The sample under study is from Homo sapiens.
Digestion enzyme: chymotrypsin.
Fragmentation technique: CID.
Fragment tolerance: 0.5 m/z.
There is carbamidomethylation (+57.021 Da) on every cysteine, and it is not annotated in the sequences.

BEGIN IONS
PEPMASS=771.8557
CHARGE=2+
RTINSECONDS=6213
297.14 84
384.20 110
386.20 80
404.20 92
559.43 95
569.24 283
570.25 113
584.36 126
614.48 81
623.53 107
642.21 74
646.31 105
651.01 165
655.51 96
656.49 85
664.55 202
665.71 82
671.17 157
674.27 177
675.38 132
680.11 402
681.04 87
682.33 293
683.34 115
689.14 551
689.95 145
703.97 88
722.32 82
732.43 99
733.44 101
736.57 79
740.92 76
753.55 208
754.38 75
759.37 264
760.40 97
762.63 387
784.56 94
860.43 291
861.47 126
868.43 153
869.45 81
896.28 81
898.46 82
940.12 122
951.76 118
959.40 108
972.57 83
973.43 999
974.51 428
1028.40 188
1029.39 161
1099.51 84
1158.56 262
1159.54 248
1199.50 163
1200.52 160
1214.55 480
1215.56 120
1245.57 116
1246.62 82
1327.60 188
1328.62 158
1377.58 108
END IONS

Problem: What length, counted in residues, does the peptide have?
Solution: Residue count: 13.

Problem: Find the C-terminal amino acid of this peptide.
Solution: F, phenylalanine.

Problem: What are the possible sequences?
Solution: TIKESDWLGESMF [probable]

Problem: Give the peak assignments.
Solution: b8 at 973.43 | b12(2+) at 689.14 | b8 13C at 974.51 | p-H2O(2+) at 762.63 | b7 at 860.43 | b6 at 674.27 | y10 at 1200.52 | y11 at 1328.62 | b7 13C at 861.47 | y6 at 683.34 | y5 at 570.25 | y3 at 384.20 | b12 at 1377.58 | a6 at 646.31 | b5 at 559.43 | y2 at 297.14

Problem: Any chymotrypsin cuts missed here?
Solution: 2 skipped, after W7 and L8.

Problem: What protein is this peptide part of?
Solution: Immunoglobulin mu heavy chain (P0DOX6), residues 306 to 318.